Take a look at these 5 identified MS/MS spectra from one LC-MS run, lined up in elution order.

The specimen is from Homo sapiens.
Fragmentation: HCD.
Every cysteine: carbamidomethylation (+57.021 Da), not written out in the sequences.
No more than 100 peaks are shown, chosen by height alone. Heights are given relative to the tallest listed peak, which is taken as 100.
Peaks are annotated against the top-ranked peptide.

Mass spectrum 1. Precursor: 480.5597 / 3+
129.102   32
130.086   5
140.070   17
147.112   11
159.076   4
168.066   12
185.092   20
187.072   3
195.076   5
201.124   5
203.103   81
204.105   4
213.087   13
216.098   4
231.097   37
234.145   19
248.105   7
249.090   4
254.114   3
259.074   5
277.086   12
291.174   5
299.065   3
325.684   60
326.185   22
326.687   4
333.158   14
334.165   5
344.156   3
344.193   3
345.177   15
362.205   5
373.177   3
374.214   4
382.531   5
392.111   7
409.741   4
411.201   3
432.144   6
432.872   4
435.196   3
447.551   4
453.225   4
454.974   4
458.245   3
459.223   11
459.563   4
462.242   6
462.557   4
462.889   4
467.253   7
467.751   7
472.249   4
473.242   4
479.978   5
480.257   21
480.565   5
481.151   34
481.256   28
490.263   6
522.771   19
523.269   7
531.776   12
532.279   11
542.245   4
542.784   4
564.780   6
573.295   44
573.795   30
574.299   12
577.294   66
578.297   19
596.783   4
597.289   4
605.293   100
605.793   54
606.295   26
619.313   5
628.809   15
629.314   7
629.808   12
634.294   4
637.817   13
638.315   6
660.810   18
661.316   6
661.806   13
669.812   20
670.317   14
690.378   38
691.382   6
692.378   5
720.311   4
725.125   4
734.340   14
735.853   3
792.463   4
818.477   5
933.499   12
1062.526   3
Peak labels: 147.112 -> y(1) +K, 234.145 -> y(2) +S, 362.205 -> y(3) +Q, 490.263 -> y(4) +Q, 577.294 -> y(5) +S, 690.378 -> y(6) +L, 818.477 -> y(7) +K, 409.741 -> y(7)++, 933.499 -> y(8) +D, 467.253 -> y(8)++, 531.776 -> y(9)++ +E, 605.293 -> y(10)++ +M(+15.99), 669.812 -> y(11)++ +E, 231.097 -> b(2) +TE, 129.102 -> y(1)-H2O, 130.086 -> y(1)-NH3, 344.193 -> y(3)-H2O, 345.177 -> y(3)-NH3, 472.249 -> y(4)-H2O, 458.245 -> y(8)-H2O++, 522.771 -> y(9)-H2O++, 573.295 -> y(10)-CH4SO++, 596.783 -> y(10)-NH3++, 637.817 -> y(11)-CH4SO++, 660.810 -> y(11)-H2O++, 213.087 -> b(2)-H2O, 203.103 -> a(2), 201.124 -> LS internal, 216.098 -> SQ internal, 249.090 -> EM(+15.99)-CO internal, 259.074 -> EM(+15.99)-H2O internal, 277.086 -> EM(+15.99) internal, 344.156 -> SQQ internal, 392.111 -> M(+15.99)ED internal, 204.105 -> a(2) isotope, 467.751 -> y(8)++ isotope, 523.269 -> y(9)-H2O++ isotope, 532.279 -> y(9)++ isotope, 573.795 -> y(10)-CH4SO++ isotope, 574.299 -> y(10)-CH4SO++ 2nd isotope, 578.297 -> y(5) isotope, 597.289 -> y(10)-NH3++ isotope, 605.793 -> y(10)++ isotope, 606.295 -> y(10)++ 2nd isotope, 638.315 -> y(11)-CH4SO++ isotope, 661.316 -> y(11)-H2O++ isotope, 670.317 -> y(11)++ isotope, 691.382 -> y(6) isotope
Rank 1: TEM(+15.99)EDKLSQQSK 99%
Precursor neutral mass: 1438.657 Da

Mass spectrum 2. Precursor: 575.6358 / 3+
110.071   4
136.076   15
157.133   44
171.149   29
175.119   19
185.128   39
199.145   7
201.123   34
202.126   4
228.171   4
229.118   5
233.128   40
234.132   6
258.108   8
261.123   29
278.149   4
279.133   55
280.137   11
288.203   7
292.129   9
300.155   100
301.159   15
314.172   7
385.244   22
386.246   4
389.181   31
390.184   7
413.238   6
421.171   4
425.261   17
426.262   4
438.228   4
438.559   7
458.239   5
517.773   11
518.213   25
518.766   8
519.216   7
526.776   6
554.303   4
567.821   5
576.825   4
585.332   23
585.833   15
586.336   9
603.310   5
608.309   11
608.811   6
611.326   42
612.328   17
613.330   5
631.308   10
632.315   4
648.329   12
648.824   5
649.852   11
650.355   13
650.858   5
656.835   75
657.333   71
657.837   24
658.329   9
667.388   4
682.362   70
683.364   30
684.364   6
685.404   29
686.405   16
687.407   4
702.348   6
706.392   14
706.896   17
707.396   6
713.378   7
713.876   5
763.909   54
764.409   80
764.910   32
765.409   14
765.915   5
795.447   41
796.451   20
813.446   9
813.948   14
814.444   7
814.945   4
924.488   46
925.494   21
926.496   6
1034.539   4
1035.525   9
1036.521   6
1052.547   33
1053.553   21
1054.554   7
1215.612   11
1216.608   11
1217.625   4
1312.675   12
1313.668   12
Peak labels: 175.119 -> y(1) +R, 288.203 -> y(2) +L, 425.261 -> y(3) +H, 554.303 -> y(4) +E, 611.326 -> y(5) +G, 682.362 -> y(6) +A, 795.447 -> y(7) +I, 924.488 -> y(8) +E, 1052.547 -> y(9) +Q, 526.776 -> y(9)++, 1215.612 -> y(10) +Y, 608.309 -> y(10)++, 1312.675 -> y(11) +P, 656.835 -> y(11)++, 713.378 -> y(12)++ +I, 185.128 -> b(2) +LA, 300.155 -> b(3) +D, 413.238 -> b(4) +I, 1034.539 -> y(9)-H2O, 1035.525 -> y(9)-NH3, 517.773 -> y(9)-H2O++, 157.133 -> a(2), 385.244 -> a(4), 201.123 -> DI-CO internal, 229.118 -> DI internal, 233.128 -> PY-CO internal, 258.108 -> QE internal, 261.123 -> PY internal, 292.129 -> YQ internal, 314.172 -> EIA internal, 389.181 -> PYQ internal, 421.171 -> YQE internal, 631.308 -> PYQEI internal, 702.348 -> PYQEIA internal, 110.071 -> H immonium, 136.076 -> Y immonium, 202.126 -> DI-CO internal isotope, 234.132 -> PY-CO internal isotope, 301.159 -> b(3) isotope, 386.246 -> a(4) isotope, 390.184 -> PYQ internal isotope, 426.262 -> y(3) isotope, 608.811 -> y(10)++ isotope, 612.328 -> y(5) isotope, 613.330 -> y(5) 2nd isotope, 632.315 -> PYQEI internal isotope, 657.333 -> y(11)++ isotope, 657.837 -> y(11)++ 2nd isotope, 683.364 -> y(6) isotope, 684.364 -> y(6) 2nd isotope, 713.876 -> y(12)++ isotope, 796.451 -> y(7) isotope, 925.494 -> y(8) isotope, 926.496 -> y(8) 2nd isotope, 1036.521 -> y(9)-NH3 isotope, 1053.553 -> y(9) isotope, 1054.554 -> y(9) 2nd isotope, 1216.608 -> y(10) isotope, 1313.668 -> y(11) isotope
Rank 1: LADIPYQEIAGEHLR 99%
Precursor neutral mass: 1723.886 Da

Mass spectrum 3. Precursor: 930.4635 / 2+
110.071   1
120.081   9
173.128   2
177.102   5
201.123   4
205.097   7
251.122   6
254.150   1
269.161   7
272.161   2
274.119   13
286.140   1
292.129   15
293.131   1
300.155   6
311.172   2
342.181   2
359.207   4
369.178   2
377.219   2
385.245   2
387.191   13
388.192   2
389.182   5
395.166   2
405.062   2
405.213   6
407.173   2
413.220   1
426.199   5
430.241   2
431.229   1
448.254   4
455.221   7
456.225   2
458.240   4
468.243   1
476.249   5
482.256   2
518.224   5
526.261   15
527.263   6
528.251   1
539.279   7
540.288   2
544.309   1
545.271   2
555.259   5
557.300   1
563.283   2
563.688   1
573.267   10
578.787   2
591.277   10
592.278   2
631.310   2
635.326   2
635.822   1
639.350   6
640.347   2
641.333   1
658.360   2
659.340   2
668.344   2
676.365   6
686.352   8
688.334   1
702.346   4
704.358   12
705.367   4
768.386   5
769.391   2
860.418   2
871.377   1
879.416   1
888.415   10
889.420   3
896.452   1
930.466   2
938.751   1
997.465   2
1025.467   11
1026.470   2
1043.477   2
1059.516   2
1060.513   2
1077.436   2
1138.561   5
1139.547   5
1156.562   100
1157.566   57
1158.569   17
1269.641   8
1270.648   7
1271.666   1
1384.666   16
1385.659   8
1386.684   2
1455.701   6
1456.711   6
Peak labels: 269.161 -> y(2) +HL, 455.221 -> y(4) +GE, 526.261 -> y(5) +A, 639.350 -> y(6) +I, 768.386 -> y(7) +E, 896.452 -> y(8) +Q, 1059.516 -> y(9) +Y, 1156.562 -> y(10) +P, 578.787 -> y(10)++, 1269.641 -> y(11) +I, 635.326 -> y(11)++, 1384.666 -> y(12) +D, 1455.701 -> y(13) +A, 205.097 -> b(2) +GF, 292.129 -> b(3) +S, 405.213 -> b(4) +L, 476.249 -> b(5) +A, 591.277 -> b(6) +D, 704.358 -> b(7) +I, 879.416 -> y(8)-NH3, 1138.561 -> y(10)-H2O, 1139.547 -> y(10)-NH3, 274.119 -> b(3)-H2O, 458.240 -> b(5)-H2O, 573.267 -> b(6)-H2O, 686.352 -> b(7)-H2O, 177.102 -> a(2), 377.219 -> a(4), 448.254 -> a(5), 563.283 -> a(6), 676.365 -> a(7), 930.466 -> parent++, 173.128 -> SL-CO internal, 201.123 -> SL internal, 254.150 -> SLA-H2O internal, 272.161 -> SLA internal, 300.155 -> LAD internal, 389.182 -> PYQ internal, 395.166 -> AGEH internal, 518.224 -> PYQE internal, 631.310 -> PYQEI internal, 702.346 -> PYQEIA internal, 110.071 -> H immonium, 120.081 -> F immonium, 293.131 -> b(3) isotope, 456.225 -> y(4) isotope, 527.263 -> y(5) isotope, 592.278 -> b(6) isotope, 635.822 -> y(11)++ isotope, 640.347 -> y(6) isotope, 705.367 -> b(7) isotope, 769.391 -> y(7) isotope, 1060.513 -> y(9) isotope, 1157.566 -> y(10) isotope, 1158.569 -> y(10) 2nd isotope, 1270.648 -> y(11) isotope, 1385.659 -> y(12) isotope, 1456.711 -> y(13) isotope
Rank 1: GFSLADIPYQEIAGEHL 99%
Precursor neutral mass: 1858.912 Da

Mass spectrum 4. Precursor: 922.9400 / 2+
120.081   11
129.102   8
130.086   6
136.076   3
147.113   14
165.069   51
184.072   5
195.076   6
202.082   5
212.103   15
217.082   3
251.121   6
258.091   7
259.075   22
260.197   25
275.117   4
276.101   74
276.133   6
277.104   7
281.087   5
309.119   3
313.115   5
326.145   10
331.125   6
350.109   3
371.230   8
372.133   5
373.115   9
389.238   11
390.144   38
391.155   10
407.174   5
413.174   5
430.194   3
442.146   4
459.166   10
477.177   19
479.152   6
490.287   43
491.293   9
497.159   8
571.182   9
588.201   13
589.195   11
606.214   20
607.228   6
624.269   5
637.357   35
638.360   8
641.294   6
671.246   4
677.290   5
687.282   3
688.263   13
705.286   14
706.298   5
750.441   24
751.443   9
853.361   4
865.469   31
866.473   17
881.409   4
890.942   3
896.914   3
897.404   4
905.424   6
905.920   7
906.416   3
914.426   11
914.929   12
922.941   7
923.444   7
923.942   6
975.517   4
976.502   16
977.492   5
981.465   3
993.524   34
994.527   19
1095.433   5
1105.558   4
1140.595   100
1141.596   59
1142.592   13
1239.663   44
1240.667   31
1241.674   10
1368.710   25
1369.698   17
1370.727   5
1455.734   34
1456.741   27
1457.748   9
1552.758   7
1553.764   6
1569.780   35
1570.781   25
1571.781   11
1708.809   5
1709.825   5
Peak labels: 147.113 -> y(1) +K, 260.197 -> y(2) +L, 389.238 -> y(3) +E, 490.287 -> y(4) +T, 637.357 -> y(5) +F, 750.441 -> y(6) +L, 865.469 -> y(7) +D, 993.524 -> y(8) +Q, 1140.595 -> y(9) +F, 1239.663 -> y(10) +V, 1368.710 -> y(11) +E, 1455.734 -> y(12) +S, 1569.780 -> y(13) +N, 276.101 -> b(2) +M(+15.99)Q, 390.144 -> b(3) +N, 477.177 -> b(4) +S, 606.214 -> b(5) +E, 705.286 -> b(6) +V, 1095.433 -> b(9) +FQD, 129.102 -> y(1)-H2O, 130.086 -> y(1)-NH3, 371.230 -> y(3)-H2O, 975.517 -> y(8)-H2O, 976.502 -> y(8)-NH3, 1552.758 -> y(13)-NH3, 212.103 -> b(2)-CH4SO, 258.091 -> b(2)-H2O, 259.075 -> b(2)-NH3, 326.145 -> b(3)-CH4SO, 372.133 -> b(3)-H2O, 373.115 -> b(3)-NH3, 459.166 -> b(4)-H2O, 589.195 -> b(5)-NH3, 687.282 -> b(6)-H2O, 688.263 -> b(6)-NH3, 677.290 -> a(6), 890.942 -> parent-CH4SO++, 914.426 -> parent-NH3++, 922.941 -> parent++, 184.072 -> NS-H2O internal, 202.082 -> NS internal, 217.082 -> SE internal, 276.133 -> FQ internal, 313.115 -> NSE-H2O internal, 331.125 -> NSE internal, 430.194 -> NSEV internal, 120.081 -> F immonium, 277.104 -> b(2) isotope, 491.293 -> y(4) isotope, 638.360 -> y(5) isotope, 751.443 -> y(6) isotope, 866.473 -> y(7) isotope, 914.929 -> parent-NH3++ isotope, 923.444 -> parent++ isotope, 923.942 -> parent++ 2nd isotope, 994.527 -> y(8) isotope, 1141.596 -> y(9) isotope, 1142.592 -> y(9) 2nd isotope, 1240.667 -> y(10) isotope, 1241.674 -> y(10) 2nd isotope, 1456.741 -> y(12) isotope, 1457.748 -> y(12) 2nd isotope, 1553.764 -> y(13)-NH3 isotope, 1570.781 -> y(13) isotope, 1571.781 -> y(13) 2nd isotope
Rank 1: M(+15.99)QNSEVFQDLFTELK 99%
Precursor neutral mass: 1843.865 Da

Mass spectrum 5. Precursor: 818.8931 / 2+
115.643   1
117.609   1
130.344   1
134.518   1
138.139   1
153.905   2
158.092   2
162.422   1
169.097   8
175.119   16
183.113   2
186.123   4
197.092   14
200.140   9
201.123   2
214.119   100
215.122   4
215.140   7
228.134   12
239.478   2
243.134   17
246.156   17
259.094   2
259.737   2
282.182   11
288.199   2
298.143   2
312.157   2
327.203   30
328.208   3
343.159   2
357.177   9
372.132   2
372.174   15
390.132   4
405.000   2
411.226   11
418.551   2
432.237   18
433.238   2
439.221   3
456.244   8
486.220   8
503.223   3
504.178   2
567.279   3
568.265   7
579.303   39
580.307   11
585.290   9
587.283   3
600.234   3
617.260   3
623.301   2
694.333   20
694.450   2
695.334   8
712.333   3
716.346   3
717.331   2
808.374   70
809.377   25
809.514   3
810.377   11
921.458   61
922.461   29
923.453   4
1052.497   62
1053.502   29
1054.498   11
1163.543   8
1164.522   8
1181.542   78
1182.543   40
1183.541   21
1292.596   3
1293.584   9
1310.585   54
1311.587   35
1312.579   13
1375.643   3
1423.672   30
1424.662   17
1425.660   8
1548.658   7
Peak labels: 175.119 -> y(1) +R, 246.156 -> y(2) +A, 432.237 -> y(3) +W, 579.303 -> y(4) +F, 694.333 -> y(5) +D, 808.374 -> y(6) +N, 921.458 -> y(7) +L, 1052.497 -> y(8) +M, 1181.542 -> y(9) +E, 1310.585 -> y(10) +E, 1423.672 -> y(11) +L, 712.333 -> y(11)++, 214.119 -> b(2) +VN, 327.203 -> b(3) +L, 456.244 -> b(4) +E, 585.290 -> b(5) +E, 158.092 -> y(1)-NH3, 1163.543 -> y(9)-H2O, 1164.522 -> y(9)-NH3, 197.092 -> b(2)-NH3, 439.221 -> b(4)-NH3, 567.279 -> b(5)-H2O, 568.265 -> b(5)-NH3, 186.123 -> a(2), 200.140 -> NL-CO internal, 215.140 -> LE-CO internal, 228.134 -> NL internal, 243.134 -> LE internal, 259.094 -> EE internal, 343.159 -> LND internal, 357.177 -> NLE internal, 372.174 -> LEE internal, 390.132 -> EEM internal, 486.220 -> NLEE internal, 215.122 -> b(2) isotope, 328.208 -> b(3) isotope, 433.238 -> y(3) isotope, 580.307 -> y(4) isotope, 695.334 -> y(5) isotope, 809.377 -> y(6) isotope, 810.377 -> y(6) 2nd isotope, 922.461 -> y(7) isotope, 1053.502 -> y(8) isotope, 1054.498 -> y(8) 2nd isotope, 1182.543 -> y(9) isotope, 1183.541 -> y(9) 2nd isotope, 1311.587 -> y(10) isotope
Rank 1: VNLEEMLNDFWAR 99%
Precursor neutral mass: 1635.772 Da